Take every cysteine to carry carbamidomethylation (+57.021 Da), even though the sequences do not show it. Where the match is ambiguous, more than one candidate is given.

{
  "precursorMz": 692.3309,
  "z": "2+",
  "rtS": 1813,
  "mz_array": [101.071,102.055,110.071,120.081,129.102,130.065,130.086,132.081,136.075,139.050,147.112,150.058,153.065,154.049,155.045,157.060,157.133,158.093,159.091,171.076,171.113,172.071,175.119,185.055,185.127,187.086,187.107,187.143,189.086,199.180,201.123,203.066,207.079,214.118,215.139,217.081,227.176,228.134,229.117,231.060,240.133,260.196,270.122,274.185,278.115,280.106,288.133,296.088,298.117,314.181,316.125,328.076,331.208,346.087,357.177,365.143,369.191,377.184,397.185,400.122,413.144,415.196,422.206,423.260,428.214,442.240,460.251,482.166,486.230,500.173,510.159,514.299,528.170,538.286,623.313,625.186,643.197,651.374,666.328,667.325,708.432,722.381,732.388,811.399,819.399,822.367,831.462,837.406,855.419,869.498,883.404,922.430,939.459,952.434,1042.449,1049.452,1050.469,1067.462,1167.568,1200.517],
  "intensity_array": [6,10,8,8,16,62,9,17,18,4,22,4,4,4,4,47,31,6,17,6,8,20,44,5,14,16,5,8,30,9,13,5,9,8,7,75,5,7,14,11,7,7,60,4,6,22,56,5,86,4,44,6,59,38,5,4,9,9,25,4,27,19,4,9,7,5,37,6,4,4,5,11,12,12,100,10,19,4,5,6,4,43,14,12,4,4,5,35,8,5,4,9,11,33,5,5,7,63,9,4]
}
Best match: SEVEQCIDYLK
Certainty: 0.90
Mods: only the fixed ones | Formula: C59H94N14O22S | Matched intensity: 16% | Cleavages seen: 8 of 10 | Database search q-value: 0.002 | Neutral mass: 1382.647 Da | Residues whose order the peaks leave open: S1-E2, V3-E4
Assigned peaks: Q immonium 101.071 | E immonium 102.055 | y1-H2O 129.102 | y1-NH3 130.086 | Y immonium 136.075 | y1 147.112 | a2 189.086 | b2 217.081 | y2 260.196 | y3 423.260 | y4 538.286 | y5 651.374 | y6 811.399 | y7-NH3 922.430 | y7 939.459 | y9 1167.568

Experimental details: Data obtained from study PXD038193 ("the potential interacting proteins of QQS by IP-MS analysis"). Species sampled: Arabidopsis thaliana. Experimental condition: material: anthers; time: flower stage 12-15; genotype: QQS overexpression (35S:QQS-GFP); extract: anti-GFP immunoprecipitation. The digestion used trypsin. Precursors were fragmented using HCD; instrument: LTQ.